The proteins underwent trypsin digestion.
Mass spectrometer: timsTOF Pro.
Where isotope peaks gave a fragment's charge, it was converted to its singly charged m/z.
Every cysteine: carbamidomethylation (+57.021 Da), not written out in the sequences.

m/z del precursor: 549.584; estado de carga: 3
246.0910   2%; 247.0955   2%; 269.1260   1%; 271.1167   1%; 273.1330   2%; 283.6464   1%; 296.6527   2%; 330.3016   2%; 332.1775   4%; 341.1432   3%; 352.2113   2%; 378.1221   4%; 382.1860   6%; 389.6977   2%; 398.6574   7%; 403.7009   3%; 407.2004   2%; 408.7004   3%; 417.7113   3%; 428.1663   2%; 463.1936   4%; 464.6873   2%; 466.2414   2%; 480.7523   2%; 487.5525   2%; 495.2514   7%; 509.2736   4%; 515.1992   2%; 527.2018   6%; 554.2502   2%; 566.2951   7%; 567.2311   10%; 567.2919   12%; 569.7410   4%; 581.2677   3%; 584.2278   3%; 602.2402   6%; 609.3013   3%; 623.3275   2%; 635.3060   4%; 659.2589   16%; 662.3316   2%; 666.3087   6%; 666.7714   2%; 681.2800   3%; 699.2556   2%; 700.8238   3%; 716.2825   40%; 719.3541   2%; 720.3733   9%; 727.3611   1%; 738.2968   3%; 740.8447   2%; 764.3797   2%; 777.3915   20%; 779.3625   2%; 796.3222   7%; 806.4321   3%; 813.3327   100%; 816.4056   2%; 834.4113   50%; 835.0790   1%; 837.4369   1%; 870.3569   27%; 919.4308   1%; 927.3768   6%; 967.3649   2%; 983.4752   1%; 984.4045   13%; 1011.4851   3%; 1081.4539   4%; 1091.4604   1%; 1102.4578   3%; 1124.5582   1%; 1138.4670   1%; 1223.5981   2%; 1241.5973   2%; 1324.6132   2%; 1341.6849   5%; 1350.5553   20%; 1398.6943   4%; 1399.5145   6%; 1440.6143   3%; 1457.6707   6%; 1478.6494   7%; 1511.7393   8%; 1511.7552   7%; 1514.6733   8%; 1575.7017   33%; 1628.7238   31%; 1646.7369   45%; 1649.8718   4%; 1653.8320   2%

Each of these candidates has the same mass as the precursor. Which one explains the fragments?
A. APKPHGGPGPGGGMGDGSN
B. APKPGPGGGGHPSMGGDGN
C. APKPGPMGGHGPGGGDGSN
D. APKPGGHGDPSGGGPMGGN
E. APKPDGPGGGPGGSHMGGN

E = APKPDGPGGGPGGSHMGGN.

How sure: 0.99
Peak identities: y9+ 813.3327, b10+ 834.4113, precursor+ 1646.7369, y8+ 716.2825, y18+ 1575.7017, y10+ 870.3569, b9+ 777.3915, y16+ 1350.5553, y7+ 659.2589, y12+ 984.4045, b8+ 720.3733, b18+ 1514.6733, y9-NH3++ 398.6574, y17+ 1478.6494, b6+ 566.2951, b17+ 1457.6707, y11+ 927.3768, y6+ 602.2402, b5+ 509.2736, y14++ 569.7410, b7++ 332.1775, b15++ 635.3060, y13+ 1081.4539, y6-H2O+ 584.2278, b10++ 417.7113, b16++ 700.8238, b10-H2O++ 408.7004, y8-NH3+ 699.2556, y5+ 515.1992, y12-NH3+ 967.3649, y16-H2O++ 666.7714, b11++ 466.2414, b10-H2O+ 816.4056, internal MGG 246.0910, internal GPGG 269.1260, y14+ 1138.4670